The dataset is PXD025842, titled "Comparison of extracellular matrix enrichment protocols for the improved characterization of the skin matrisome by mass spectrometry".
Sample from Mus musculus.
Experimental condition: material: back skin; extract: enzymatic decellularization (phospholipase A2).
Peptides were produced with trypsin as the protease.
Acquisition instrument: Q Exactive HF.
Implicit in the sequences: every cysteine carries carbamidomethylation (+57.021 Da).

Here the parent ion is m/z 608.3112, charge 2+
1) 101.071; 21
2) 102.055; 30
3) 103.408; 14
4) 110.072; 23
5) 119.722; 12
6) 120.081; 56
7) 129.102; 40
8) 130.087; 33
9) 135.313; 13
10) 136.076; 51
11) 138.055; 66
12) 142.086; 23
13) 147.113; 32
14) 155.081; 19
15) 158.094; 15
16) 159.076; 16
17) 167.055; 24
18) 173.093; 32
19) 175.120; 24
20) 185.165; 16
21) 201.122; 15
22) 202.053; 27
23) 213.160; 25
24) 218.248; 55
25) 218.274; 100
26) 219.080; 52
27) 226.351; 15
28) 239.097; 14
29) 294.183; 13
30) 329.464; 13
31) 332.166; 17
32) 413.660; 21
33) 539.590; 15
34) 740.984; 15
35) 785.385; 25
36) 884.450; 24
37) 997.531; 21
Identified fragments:
- y1+ +K, 147.113
- y2+ +F, 294.183
- y6+, 785.385
- y7+ +V, 884.450
- y8+ +I, 997.531
- b2+ +AM[+15.9949], 219.080
- b3+ +I, 332.166
- y1-H2O+, 129.102
- y1-NH3+, 130.087
- b2-CH4SO+, 155.081
- Imm-Q, 101.071
- Imm-E, 102.055
- Imm-F, 120.081
Leading candidate: AM[+15.9949]IVFQSEFK
Reliability: near certain
Monoisotopic mass: 1214.6005 Da
Error: +6.0 ppm
Cleavages seen: 5 of 9
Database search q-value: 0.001
Source protein: Tetraspanin-8 (Tspan8, Q8R3G9)
Protein's organism: Mus musculus
Precursor neutral mass: 1214.608 Da
Stretches of unproven order: A1-M2, F5-E8